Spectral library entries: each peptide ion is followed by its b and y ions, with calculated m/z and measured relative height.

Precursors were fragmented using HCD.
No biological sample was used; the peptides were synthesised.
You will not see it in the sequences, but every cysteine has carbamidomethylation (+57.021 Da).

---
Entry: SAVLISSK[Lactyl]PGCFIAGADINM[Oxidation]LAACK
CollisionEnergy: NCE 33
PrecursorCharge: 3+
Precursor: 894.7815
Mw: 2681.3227
mz: [147.11,159.08,258.14,371.23,378.18,780.91,936.46,1262.63]
height: [69,30,100,77,56,18,22,47]
assignment: ["y1","b2","b3","b4","y3","b15^2","y8","y23^2"]

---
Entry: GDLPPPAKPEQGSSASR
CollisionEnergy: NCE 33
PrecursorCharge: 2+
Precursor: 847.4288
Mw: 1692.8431
mz: [173.06,175.12,262.15,286.14,333.19,383.19,480.25,1117.56]
height: [49,100,47,19,91,9,27,26]
assignment: ["b2","y1","y2","b3","y3","b4","b5","y11"]

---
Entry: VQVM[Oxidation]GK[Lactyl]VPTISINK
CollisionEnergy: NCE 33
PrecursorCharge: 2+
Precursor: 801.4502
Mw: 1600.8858
mz: [147.11,228.13,261.16,327.20,374.24,461.27,474.24,574.36,675.40,687.89,731.38,772.46,830.44,871.52,1071.64,1128.66,1275.70,1374.77]
height: [8,80,24,23,10,35,4,6,4,3,7,100,6,31,3,37,15,9]
assignment: ["y1","b2","y2","b3","y3","y4","b4","y5","y6","y12^2","b6","y7","b7","y8","y9","y10","y11","y12"]

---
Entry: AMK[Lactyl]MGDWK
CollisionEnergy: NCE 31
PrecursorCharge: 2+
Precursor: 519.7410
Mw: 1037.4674
mz: [147.11,203.08,253.12,333.19,403.20,418.70,448.22,484.22,505.24,534.24,636.28,706.29,836.40,967.44]
height: [59,27,2,100,51,9,7,39,49,1,76,1,88,9]
assignment: ["y1","b2","y4^2","y2","b3","y6^2","y3","y7^2","y4","b4","y5","b6","y6","y7"]

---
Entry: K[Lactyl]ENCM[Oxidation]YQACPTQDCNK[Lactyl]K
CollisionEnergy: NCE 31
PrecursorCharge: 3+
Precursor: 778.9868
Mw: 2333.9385
mz: [147.11,330.17,347.23,368.67,461.27,800.32,864.39,1094.92]
height: [97,46,47,40,100,10,21,25]
assignment: ["y1","b2","y2","y5^2","y3","b12^2","y6","b16^2"]

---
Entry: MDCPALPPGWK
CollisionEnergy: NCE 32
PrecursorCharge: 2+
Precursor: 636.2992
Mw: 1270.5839
mz: [147.11,247.07,292.66,333.19,390.21,407.11,433.25,487.27,504.16,513.27,570.78,575.20,584.32,697.40,768.44,865.49,1140.55]
height: [24,20,1,2,8,21,14,15,1,7,1,5,100,10,7,42,2]
assignment: ["y1","b2","y5^2","y2","y3","b3","y8^2","y4","b4","y9^2","y10^2","b5","y5","y6","y7","y8","y10"]

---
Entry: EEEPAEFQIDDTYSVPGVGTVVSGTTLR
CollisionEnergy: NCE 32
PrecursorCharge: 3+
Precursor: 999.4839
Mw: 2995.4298
mz: [175.12,259.09,288.20,388.14,547.32,622.35,634.35,733.42,832.34,933.54,990.56,1073.48,1089.63,1243.70]
height: [11,21,7,16,11,31,13,22,3,10,32,8,10,100]
assignment: ["y1","b2","y2","b3","y5","y13^2","y6","y7","b7","y9","y10","b9","y11","y13"]

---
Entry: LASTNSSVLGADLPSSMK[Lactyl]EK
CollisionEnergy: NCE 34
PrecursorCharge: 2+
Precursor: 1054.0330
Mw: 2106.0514
mz: [147.11,185.13,272.16,276.16,476.27,487.25,574.28,607.31,661.32,694.34,760.38,781.38,873.47,878.43,991.51,1106.54,1116.55,1177.58,1234.60,1347.68,1446.75,1533.78,1620.81]
height: [7,8,6,6,24,3,4,12,3,16,4,9,3,100,45,27,3,17,77,54,14,13,7]
assignment: ["y1","b2","b3","y2","y3","b5","b6","y4","b7","y5","b8","y6","b9","y7","y8","y9","b12","y10","y11","y12","y13","y14","y15"]

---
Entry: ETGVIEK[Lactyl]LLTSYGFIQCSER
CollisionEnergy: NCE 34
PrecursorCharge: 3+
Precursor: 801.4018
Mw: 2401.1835
mz: [175.12,231.10,288.12,304.16,387.19,391.19,498.73,500.27,829.43,942.51,996.46,1055.60]
height: [100,15,18,12,26,29,11,18,40,49,75,22]
assignment: ["y1","b2","b3","y2","b4","y3","y8^2","b5","b7","b8","y8","b9"]

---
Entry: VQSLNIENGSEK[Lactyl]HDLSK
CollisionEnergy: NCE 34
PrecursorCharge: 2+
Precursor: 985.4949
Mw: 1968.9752
mz: [147.11,228.13,315.17,428.25,542.29,599.31,655.38,658.31,714.85,754.87,771.87,812.38,871.93,1186.57,1315.61,1428.70,1542.74,1655.82,1742.86]
height: [8,100,32,68,36,4,8,18,11,6,52,12,21,3,42,21,31,5,45]
assignment: ["y1","b2","b3","b4","b5","y5","b6","y11^2","y12^2","b13^2","y13^2","b14^2","y15^2","y10","y11","y12","y13","y14","y15"]

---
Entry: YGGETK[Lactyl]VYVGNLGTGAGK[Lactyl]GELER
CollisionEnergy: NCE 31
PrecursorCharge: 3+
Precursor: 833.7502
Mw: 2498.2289
mz: [175.12,221.09,278.11,304.16,402.22,404.20,407.16,417.25,430.73,466.25,485.73,494.76,508.20,535.26,546.29,563.77,573.79,603.31,630.33,677.34,687.35,708.32,715.87,784.88,803.43,807.39,820.40,846.93,860.45,931.48,970.45,988.51,996.52,1069.52,1089.55,1098.54,1111.57,1126.54,1146.57,1168.59,1240.58,1259.66,1410.69,1430.72,1529.79,1639.80]
height: [37,10,9,23,18,2,11,25,11,6,7,10,2,7,18,2,3,87,1,14,7,28,1,2,25,36,1,1,100,26,15,81,4,20,20,1,1,7,70,1,4,5,1,8,2,1]
assignment: ["y1","b2","b3","y2","y6^2","b7^2","b4","y3","y7^2","y8^2","b8^2","y9^2","b5","b9^2","y4","b10^2","y11^2","y5","y12^2","b12^2","y13^2","b6","y14^2","b15^2","y6","b7","b16^2","y16^2","y7","y8","b8","y9","y18^2","b9","y10","b21^2","y20^2","b10","y11","y22^2","b11","y12","b13","y14","y15","b16"]

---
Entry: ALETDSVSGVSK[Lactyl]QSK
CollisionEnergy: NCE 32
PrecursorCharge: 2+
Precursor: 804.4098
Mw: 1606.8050
mz: [147.11,185.13,314.17,362.20,562.32,597.30,649.35,716.35,748.42,768.89,803.38,892.47,991.54,1046.50,1078.57,1193.60,1294.65,1423.69]
height: [38,63,18,10,2,5,38,1,14,4,7,100,14,4,36,26,7,4]
assignment: ["y1","b2","b3","y3","y4","y11^2","y5","b7","y6","y14^2","b8","y8","y9","b11","y10","y11","y12","y13"]

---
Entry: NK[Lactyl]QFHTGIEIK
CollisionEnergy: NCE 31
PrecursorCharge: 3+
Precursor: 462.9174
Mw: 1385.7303
mz: [147.11,260.20,315.17,389.24,399.23,414.70,443.22,472.76,499.76,502.32,536.79,559.34,564.28,590.29,620.82,636.85,660.39,727.35,797.45,885.42,944.52,998.51,1127.55]
height: [100,91,31,13,37,1,17,29,7,5,7,16,2,5,1,23,43,1,17,4,4,4,4]
assignment: ["y1","y2","b2","y3","y7^2","b6^2","b3","y8^2","b8^2","y4","y9^2","y5","b9^2","b4","b10^2","y10^2","y6","b5","y7","b7","y8","b8","b9"]

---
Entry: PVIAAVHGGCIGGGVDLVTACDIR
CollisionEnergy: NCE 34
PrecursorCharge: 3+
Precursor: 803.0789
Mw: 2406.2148
mz: [175.12,197.13,288.20,310.21,381.25,403.23,452.29,481.75,551.36,563.26,566.80,623.82,634.30,688.41,730.87,735.35,745.44,802.46,834.41,928.94,947.50,962.49,978.47,1013.99,1049.51,1062.52,1075.57,1106.05,1132.59,1161.59,1189.61,1218.61,1246.64,1275.64,1332.66,1345.70,1445.74,1460.73,1573.82,1662.79,1719.82]
height: [18,65,78,18,11,6,12,12,8,14,3,8,29,8,14,100,4,4,52,8,27,18,3,3,3,58,14,6,11,6,5,10,19,11,24,5,3,12,4,4,8]
assignment: ["y1","b2","y2","b3","b4","y3","b5","b10^2","b6","y4","b12^2","b14^2","y5","b7","b16^2","y6","b8","b9","y7","y18^2","y8","b10","y19^2","y20^2","y21^2","y9","b11","y22^2","b12","y10","b13","y11","b14","y12","y13","b15","y14","b16","b17","y16","y17"]